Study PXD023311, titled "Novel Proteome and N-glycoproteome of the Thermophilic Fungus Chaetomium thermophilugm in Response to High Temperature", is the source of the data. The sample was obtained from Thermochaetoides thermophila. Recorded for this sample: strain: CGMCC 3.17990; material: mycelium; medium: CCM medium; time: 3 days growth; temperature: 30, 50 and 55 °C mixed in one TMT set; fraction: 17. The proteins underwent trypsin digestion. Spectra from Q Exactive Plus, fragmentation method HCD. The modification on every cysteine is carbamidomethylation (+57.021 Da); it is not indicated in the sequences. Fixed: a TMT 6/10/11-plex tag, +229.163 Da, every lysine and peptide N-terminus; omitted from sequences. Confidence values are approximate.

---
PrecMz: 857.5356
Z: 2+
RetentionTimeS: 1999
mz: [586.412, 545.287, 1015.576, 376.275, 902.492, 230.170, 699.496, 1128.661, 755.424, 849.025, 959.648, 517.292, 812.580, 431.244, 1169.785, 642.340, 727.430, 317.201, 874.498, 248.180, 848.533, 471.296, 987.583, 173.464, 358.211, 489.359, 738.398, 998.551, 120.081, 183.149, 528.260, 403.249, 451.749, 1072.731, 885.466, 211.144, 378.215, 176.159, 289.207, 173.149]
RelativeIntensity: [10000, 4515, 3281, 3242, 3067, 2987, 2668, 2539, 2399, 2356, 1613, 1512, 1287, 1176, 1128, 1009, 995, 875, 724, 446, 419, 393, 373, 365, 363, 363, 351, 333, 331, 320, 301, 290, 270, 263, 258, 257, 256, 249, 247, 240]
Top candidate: SNNPIFLLPLK - 0.99
Formula: C76[13C]8H138N16[15N]2O19 | Precursor error: -1.6 ppm | Organism: Chaetomium thermophilum | Stretches of unproven order: none
Interpreted peaks: y1 (376.275) | y2 (489.359) | y3 (586.412) | y4 (699.496) | y5 (812.580) | y6 (959.648) | y7 (1072.731) | y8 (1169.785) | b1 (317.201) | b2 (431.244) | b3 (545.287) | b4 (642.340) | b5 (755.424) | b6 (902.492) | b7 (1015.576) | b8 (1128.661) | b3-NH3 (528.260) | b5-NH3 (738.398) | b6-NH3 (885.466) | b7-NH3 (998.551) | a1 (289.207) | a2 (403.249) | a3 (517.292) | a5 (727.430) | a6 (874.498) | a7 (987.583) | precursor-H2O++ (848.533) | precursor-NH3++ (849.025) | internal-PI-CO (183.149) | internal-PI (211.144) | internal-PIF (358.211) | internal-PIFL (471.296) | imm F (120.081) | whole tag (230.170)